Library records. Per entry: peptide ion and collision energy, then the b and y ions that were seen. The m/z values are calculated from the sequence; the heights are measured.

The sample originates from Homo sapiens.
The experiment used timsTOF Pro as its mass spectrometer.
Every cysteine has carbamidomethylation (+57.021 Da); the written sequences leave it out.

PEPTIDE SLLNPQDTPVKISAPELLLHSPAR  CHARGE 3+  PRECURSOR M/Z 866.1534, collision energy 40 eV
- 314.207 | 86 = b3+;
- 428.250 | 32 = b4+;
- 566.827 | 83 = y10++;
- 567.300 | 76 = y5+;
- 645.862 | 100 = y12++;
- 702.404 | 47 = y13++;
- 768.389 | 56 = b7+;
- 864.512 | 66 = y16++;
- 1035.595 | 16 = y9+;
- 1036.579 | 60 = y19++;
- 1085.105 | 56 = y20++;
- 1142.126 | 58 = y21++;
- 1198.668 | 36 = y22++;
- 1290.716 | 14 = y12+;
- 1393.769 | 60 = b13+

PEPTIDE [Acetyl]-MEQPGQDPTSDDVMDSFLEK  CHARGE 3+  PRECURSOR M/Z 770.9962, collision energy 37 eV
- 389.239 | 45 = y3+;
- 623.340 | 82 = y5+;
- 738.367 | 76 = y6+;
- 742.335 | 75 = y13++;
- 828.319 | 95 = b7+;
- 869.407 | 100 = y7+;
- 940.915 | 93 = y17++;
- 968.476 | 78 = y8+;
- 1083.503 | 83 = y9+;
- 1198.530 | 80 = y10+;
- 1285.562 | 23 = y11+

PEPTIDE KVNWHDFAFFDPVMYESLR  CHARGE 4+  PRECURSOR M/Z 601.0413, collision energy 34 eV
- 375.235 | 50 = y3+;
- 390.693 | 68 = b6++;
- 499.746 | 44 = b8++;
- 504.278 | 50 = y4+;
- 528.293 | 29 = b4+;
- 573.280 | 22 = b9++;
- 667.341 | 52 = y5+;
- 702.337 | 44 = y11++;
- 704.328 | 62 = b11++;
- 780.379 | 29 = b6+;
- 798.381 | 100 = y6+;
- 802.388 | 10 = b13++;
- 897.450 | 25 = y7+;
- 1145.553 | 14 = b9+

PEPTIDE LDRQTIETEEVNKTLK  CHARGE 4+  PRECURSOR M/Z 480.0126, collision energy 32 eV
- 385.219 | 45 = b3+;
- 480.772 | 100 = y8++;
- 513.278 | 57 = b4+;
- 531.295 | 47 = y9++;
- 595.817 | 57 = y10++;
- 603.382 | 63 = y5+;
- 608.296 | 25 = b10++;
- 614.326 | 73 = b5+;
- 702.451 | 45 = y6+;
- 831.493 | 19 = y7+;
- 856.452 | 61 = b7+;
- 960.536 | 7 = y8+;
- 1061.584 | 6 = y9+

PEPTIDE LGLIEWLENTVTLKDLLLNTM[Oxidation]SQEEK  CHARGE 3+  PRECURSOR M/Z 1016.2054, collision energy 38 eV
- 397.281 | 62 = b4+;
- 491.711 | 46 = y8++;
- 526.324 | 48 = b5+;
- 620.289 | 100 = y5+;
- 712.403 | 29 = b6+;
- 718.851 | 37 = y12++;
- 767.324 | 38 = y6+;
- 782.898 | 52 = y13++;
- 825.487 | 43 = b7+;
- 868.372 | 34 = y7+;
- 920.017 | 45 = b16++;
- 939.498 | 50 = y16++;
- 976.559 | 79 = b17++;
- 982.415 | 39 = y8+;
- 990.022 | 65 = y17++;
- 1047.043 | 38 = y18++;
- 1090.122 | 38 = b19++;
- 1095.499 | 43 = y9+;
- 1111.565 | 14 = y19++;
- 1169.620 | 66 = b10+;
- 1208.583 | 30 = y10+;
- 1261.146 | 25 = y21++;
- 1325.668 | 50 = y22++